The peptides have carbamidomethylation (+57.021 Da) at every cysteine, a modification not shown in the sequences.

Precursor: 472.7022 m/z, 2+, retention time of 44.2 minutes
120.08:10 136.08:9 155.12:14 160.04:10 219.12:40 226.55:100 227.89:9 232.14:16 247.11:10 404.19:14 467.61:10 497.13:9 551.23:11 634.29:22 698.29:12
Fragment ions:
232.14: y2
404.19: y4
551.23: y5
698.29: y6
247.11: b2
634.29: y6-CH4SO
219.12: a2
120.08: imm. F
Matches: {"M[+15.9949]VFM[+15.9949]GDGR": 0.99}
Theoretical neutral mass: 943.3892 Da; Mass error: +0.7 ppm; Share of listed intensity explained: 45%; Bonds covered: 4 of 7; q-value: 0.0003; Source protein: Ornithine carbamoyltransferase (SAMN02745226_01553, A0A1M7T590); Protein's organism: Fervidobacterium gondwanense; Observed mass: 943.390 Da

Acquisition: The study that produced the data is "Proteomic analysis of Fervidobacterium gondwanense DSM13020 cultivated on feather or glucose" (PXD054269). The sample was prepared from Fervidobacterium gondwanense DSM 13020. Conditions of this sample: strain: DSM 13020; genome: CP126501. The protease used was trypsin. Tandem mass spectra were obtained on Orbitrap Exploris 480.